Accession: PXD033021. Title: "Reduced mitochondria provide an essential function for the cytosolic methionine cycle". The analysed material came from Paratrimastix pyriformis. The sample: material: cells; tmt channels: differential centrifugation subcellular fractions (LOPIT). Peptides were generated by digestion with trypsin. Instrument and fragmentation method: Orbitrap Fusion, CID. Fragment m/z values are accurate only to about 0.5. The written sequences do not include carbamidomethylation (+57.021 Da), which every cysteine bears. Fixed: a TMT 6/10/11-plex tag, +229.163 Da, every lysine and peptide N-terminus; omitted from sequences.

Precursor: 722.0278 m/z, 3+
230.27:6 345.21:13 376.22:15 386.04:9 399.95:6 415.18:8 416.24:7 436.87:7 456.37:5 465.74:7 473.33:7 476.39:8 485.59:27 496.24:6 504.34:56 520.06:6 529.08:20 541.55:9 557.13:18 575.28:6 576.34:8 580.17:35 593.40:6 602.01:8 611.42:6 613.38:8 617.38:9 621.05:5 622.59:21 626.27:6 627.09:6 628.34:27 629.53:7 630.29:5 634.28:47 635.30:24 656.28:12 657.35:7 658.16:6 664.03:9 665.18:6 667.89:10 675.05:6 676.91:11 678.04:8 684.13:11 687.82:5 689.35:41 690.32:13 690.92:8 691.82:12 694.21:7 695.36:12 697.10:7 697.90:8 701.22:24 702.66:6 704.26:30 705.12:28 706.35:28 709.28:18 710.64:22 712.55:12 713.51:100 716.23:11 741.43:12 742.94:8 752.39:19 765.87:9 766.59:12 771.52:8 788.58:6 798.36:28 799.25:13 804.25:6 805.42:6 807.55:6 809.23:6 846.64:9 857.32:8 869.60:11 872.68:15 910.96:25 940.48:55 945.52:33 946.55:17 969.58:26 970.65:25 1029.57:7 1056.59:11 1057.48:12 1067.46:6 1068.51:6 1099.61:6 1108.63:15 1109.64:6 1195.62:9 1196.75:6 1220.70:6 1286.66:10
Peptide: DPDAIGFYSPTHPNFTR (very high)
Modifications: only the fixed ones; Monoisotopic mass: 2163.0588 Da; Explained intensity: 28%; Protein match: RING-type domain-containing protein (PAPYR_2627, A0ABQ8UUW8); Organism: Paratrimastix pyriformis; Neutral mass: 2163.062 Da; Order taken from the database: P2-D3, P13-R17
Peak annotations: 345.21 b1; 436.87 y7^2; 476.39 y8-H2O^2; 529.08 y9^2; 557.13 b3; 628.34 b4; 629.53 b4 13C; 634.28 y5; 635.30 y5 13C; 684.13 y11^2; 712.55 y12^2; 716.23 parent-H2O^3; 741.43 b5; 765.87 b12^2; 771.52 y6; 798.36 b6; 799.25 b6 13C; 945.52 b7; 946.55 b7 13C; 969.58 y8; 1056.59 y9; 1108.63 b8; 1109.64 b8 13C; 1195.62 b9; 1196.75 b9 13C